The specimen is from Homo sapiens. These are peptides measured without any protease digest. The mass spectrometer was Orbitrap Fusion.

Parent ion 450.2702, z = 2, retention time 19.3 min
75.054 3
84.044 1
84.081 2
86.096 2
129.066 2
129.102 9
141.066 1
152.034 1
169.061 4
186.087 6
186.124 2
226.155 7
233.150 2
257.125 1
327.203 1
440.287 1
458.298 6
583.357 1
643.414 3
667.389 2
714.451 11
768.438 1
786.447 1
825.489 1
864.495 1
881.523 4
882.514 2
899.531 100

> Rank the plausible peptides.
GQAGKPKTI [confident]

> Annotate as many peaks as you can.
84.044 is imm Q-NH3, 84.081 is imm K-NH3, 86.096 is imm L/I, 169.061 is b_2-NH3, 186.087 is b_2, 233.150 is y_2, 257.125 is b_3, 327.203 is PKT internal, 440.287 is y_4-H2O, 458.298 is y_4, 643.414 is y_6, 667.389 is b_7, 714.451 is y_7, 768.438 is b_8, 825.489 is y_8-NH3, 899.531 is prec

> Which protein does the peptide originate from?
26S proteasome non-ATPase regulatory subunit 2 (PSMD2, Q13200), residues 854 to 862.

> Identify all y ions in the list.
y2, y4, y6 and y7.